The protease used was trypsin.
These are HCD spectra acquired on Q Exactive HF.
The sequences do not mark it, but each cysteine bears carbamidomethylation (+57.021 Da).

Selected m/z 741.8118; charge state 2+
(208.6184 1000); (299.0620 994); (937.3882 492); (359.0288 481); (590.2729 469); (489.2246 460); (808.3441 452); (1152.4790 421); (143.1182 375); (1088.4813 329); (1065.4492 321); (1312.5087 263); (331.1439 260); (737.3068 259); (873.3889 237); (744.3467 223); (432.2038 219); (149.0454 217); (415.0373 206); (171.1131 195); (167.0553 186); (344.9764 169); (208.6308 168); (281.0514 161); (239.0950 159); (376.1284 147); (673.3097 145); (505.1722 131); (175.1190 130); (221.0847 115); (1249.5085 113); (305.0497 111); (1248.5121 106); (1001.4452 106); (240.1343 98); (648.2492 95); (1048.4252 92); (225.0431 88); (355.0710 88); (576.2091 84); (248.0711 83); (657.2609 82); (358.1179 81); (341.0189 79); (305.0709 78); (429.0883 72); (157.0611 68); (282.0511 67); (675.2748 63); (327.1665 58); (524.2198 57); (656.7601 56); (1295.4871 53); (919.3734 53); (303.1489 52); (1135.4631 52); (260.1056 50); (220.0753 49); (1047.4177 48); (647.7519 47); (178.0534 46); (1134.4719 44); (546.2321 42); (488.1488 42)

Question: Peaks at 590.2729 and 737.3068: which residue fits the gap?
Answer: gap=147.0339; residue=methionine (M) with oxidation; residue mass=147.0354

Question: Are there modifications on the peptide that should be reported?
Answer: Yes, the following: oxidation on M8.

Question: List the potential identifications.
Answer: AVCSQEAM[Oxidation]TGPCR (99%)

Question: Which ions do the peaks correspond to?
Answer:
ion	m/z
y8	937.3882
y5	590.2729
y4	489.2246
y7	808.3441
y10	1152.4790
a2	143.1182
y10-64	1088.4813
y9	1065.4492
y11	1312.5087
b3	331.1439
y6	737.3068
y8-64	873.3889
y7-64	744.3467
y3	432.2038
b2	171.1131
internal CSQ	376.1284
y6-64	673.3097
internal CSQE	505.1722
y1	175.1190
y11-64 iso1	1249.5085
y11-64	1248.5121
y9-64	1001.4452
y11-17^2+	648.2492
y9-17	1048.4252
internal CS	248.0711
b6-18	657.2609
internal CSQ-18	358.1179
b6	675.2748
y9-18^2+	524.2198
y11^2+	656.7601
y11-17	1295.4871
y8-18	919.3734
a3	303.1489
internal VC	260.1056
internal CS-28	220.0753
y11-18^2+	647.7519
y10-18	1134.4719
b5	546.2321

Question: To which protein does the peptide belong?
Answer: Amyloid beta precursor like protein 2 (Cdebp, Q61482), residues 308 to 320 (shared; other genes: 1).

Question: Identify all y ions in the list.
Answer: y1, y3, y4, y5, y6, y7, y8, y9, y10 and y11.